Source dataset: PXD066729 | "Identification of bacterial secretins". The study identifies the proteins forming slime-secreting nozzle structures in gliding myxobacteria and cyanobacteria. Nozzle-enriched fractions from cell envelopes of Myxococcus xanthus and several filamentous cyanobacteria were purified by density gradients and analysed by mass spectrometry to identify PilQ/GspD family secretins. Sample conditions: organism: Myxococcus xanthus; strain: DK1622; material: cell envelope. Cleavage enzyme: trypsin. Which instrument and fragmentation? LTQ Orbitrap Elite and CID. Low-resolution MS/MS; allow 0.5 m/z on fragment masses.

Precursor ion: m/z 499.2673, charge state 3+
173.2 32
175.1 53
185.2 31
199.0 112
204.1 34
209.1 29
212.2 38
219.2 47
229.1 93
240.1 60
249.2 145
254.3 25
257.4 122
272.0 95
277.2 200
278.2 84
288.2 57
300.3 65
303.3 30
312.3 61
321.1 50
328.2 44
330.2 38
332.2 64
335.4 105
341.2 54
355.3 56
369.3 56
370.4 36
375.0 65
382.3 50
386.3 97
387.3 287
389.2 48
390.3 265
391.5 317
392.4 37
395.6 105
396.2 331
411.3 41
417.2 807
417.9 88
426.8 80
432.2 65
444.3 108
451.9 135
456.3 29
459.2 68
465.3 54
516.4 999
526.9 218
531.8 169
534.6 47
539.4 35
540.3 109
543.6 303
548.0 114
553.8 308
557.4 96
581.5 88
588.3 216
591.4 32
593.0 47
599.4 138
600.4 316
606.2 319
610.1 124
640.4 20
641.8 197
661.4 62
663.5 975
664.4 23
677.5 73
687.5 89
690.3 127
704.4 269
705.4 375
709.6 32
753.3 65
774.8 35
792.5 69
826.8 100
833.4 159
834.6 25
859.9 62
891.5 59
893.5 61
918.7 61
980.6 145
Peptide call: M[Dioxidation]ILSEVQFVEIR
Estimated confidence: fairly high, 85%
Not ruled out: anything else [very low, 15%]
PTMs: dioxidation on M1 | Precursor error: +3.2 ppm | Bonds covered: 8 of 11 | Source protein: Protein transporter, outer bacterial membrane secretin (Secretin) family (MXAN_3106, Q1D7R4) | Position in protein: 227-238 | Neutral mass: 1494.780 Da | Residues whose order the peaks leave open: M1-I2, S4-V6
Peaks accounted for: y1 at 175.1, a2 at 249.2, b2 at 277.2, y2 at 288.2, y6-H2O++ at 387.3, b3 at 390.3, y6++ at 396.2, y3 or b7++ at 417.2, y4 at 516.4, b9++ at 540.3, y9++ at 553.8, b5-H2O at 588.3, b11++ at 661.4, y5 at 663.5, y5 13C at 664.4, b6 at 705.4, b7 at 833.4, b7 13C at 834.6, b8 at 980.6